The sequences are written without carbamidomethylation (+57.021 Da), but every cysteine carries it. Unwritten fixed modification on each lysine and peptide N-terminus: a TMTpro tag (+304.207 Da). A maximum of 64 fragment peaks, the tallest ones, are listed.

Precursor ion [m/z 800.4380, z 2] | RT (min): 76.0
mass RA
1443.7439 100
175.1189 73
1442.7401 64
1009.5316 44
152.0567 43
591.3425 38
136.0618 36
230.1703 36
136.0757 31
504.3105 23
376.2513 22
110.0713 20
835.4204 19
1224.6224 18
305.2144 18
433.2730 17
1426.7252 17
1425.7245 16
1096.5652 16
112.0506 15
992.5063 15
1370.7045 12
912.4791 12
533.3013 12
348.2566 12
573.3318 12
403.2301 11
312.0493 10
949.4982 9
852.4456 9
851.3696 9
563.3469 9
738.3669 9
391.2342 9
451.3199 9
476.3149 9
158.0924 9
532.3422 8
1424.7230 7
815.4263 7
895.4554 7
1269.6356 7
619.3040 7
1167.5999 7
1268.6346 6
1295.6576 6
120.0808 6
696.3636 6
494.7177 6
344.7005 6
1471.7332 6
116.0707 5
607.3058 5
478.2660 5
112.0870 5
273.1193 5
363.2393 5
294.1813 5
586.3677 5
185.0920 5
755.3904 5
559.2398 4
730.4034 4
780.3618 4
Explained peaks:
ion	m/z
y1 +R	175.1189
y3 +LD	403.2301
y5 +SE	619.3040
y7 +PV	815.4263
y8 +P	912.4791
y9 +P	1009.5316
y10 +S	1096.5652
y11 +A	1167.5999
y12 +G	1224.6224
b1 +A	376.2513
b2 +G	433.2730
b3 +A	504.3105
b4 +S	591.3425
y1-NH3	158.0924
y2-NH3	273.1193
y8-NH3	895.4554
y9-NH3	992.5063
b4-H2O	573.3318
a1	348.2566
a3	476.3149
a4	563.3469
internal PPV	294.1813
internal PPPV	391.2342
internal PPPVS	478.2660
internal PPPVSE	607.3058
R-NH3 immonium	112.0870
tag ion	305.2144
Leading candidate: AGASPPPVSELDR (0.99)
Modifications: only the fixed ones | Precursor mass error: +1.6 ppm | Intensity explained: 42% | Backbone bonds with an ion: 9 of 12 | Protein match: Transmembrane protein 160 (TMEM160, Q9NX00) | Taxon: Homo sapiens | Order not shown by the fragments: P7-V8, S9-E10, L11-D12

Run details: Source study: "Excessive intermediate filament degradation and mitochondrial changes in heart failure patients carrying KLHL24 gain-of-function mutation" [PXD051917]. The sample derives from Homo sapiens. Protein cleavage by trypsin. Peptides were fragmented with HCD and the spectra were recorded on Orbitrap Exploris 480.